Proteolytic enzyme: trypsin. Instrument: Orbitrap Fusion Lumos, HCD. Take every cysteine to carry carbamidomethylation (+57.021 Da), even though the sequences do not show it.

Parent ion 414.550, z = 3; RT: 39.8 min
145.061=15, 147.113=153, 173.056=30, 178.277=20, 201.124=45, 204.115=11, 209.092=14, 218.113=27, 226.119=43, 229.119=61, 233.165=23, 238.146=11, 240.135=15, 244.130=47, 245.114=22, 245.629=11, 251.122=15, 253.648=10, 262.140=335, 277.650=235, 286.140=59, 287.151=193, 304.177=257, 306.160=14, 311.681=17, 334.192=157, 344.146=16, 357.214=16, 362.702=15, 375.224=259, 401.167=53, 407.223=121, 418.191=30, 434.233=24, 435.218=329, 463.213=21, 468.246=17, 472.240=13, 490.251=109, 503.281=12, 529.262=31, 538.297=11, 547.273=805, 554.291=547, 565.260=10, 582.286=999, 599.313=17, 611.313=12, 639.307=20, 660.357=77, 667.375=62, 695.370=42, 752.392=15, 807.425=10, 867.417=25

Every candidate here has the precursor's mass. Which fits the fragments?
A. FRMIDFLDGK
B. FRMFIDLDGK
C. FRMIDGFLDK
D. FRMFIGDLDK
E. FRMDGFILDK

FRMFIGDLDK, labeled D. A count of matched b and y ions gives 5 for A, 9 for B, 8 for C, 15 for D and 8 for E.

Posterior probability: 0.99
Fragment matches: 147.113 = y1; 262.140 = y2; 375.224 = y3; 490.251 = y4; 245.629 = y4 2+; 547.273 = y5; 660.357 = y6; 807.425 = y7; 304.177 = b2; 435.218 = b3; 218.113 = b3 2+; 582.286 = b4; 695.370 = b5; 752.392 = b6; 867.417 = b7; 244.130 = y2-H2O; 245.114 = y2-NH3; 357.214 = y3-H2O; 472.240 = y4-H2O; 529.262 = y5-H2O; 287.151 = b2-NH3; 418.191 = b3-NH3; 565.260 = b4-NH3; 407.223 = a3; 554.291 = a4; 667.375 = a5; 145.061 = int(GD-CO); 173.056 = int(GD); 201.124 = int(DL-CO); 229.119 = int(DL); 286.140 = int(IGD); 344.146 = int(DLD); 401.167 = int(GDLD)